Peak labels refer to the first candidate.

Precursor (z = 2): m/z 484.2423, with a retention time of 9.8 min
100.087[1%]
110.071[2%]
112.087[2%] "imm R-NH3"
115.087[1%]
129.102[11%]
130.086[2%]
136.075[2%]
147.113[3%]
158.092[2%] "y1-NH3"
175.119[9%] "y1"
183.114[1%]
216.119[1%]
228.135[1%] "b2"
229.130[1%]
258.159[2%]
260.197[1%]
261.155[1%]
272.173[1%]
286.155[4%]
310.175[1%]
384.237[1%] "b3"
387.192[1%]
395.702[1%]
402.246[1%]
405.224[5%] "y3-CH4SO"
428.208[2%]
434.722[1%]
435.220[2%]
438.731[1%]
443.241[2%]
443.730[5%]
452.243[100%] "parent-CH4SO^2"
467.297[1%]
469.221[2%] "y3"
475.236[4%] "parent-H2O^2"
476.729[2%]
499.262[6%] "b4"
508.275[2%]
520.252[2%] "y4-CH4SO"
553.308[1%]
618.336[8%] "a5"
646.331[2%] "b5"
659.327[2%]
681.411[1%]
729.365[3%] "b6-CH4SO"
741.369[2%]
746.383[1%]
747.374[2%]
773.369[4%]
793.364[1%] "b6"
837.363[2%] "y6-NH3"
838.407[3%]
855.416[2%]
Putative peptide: LNRDFM[Oxidation]R
Match probability: 0.90
Modified residues: oxidation on M6
Chemical formula: C40H66N14O12S
Mass error: -0.5 ppm
Backbone bonds with an ion: 5 of 6
From protein: 4Fe-4S ferredoxin iron-sulfur binding domain protein (Amuc_0984, B2UQS8)
Species: Akkermansia muciniphila

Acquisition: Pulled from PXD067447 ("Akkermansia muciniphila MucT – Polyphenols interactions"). The sample was obtained from Akkermansia muciniphila ATCC BAA-835. Conditions of this sample: strain: MucT (ATCC BAA-835); material: cells; medium: basal medium; treatment: vehicle control; time: 21 h. Protease: trypsin. These are HCD spectra acquired on Orbitrap Exploris 480.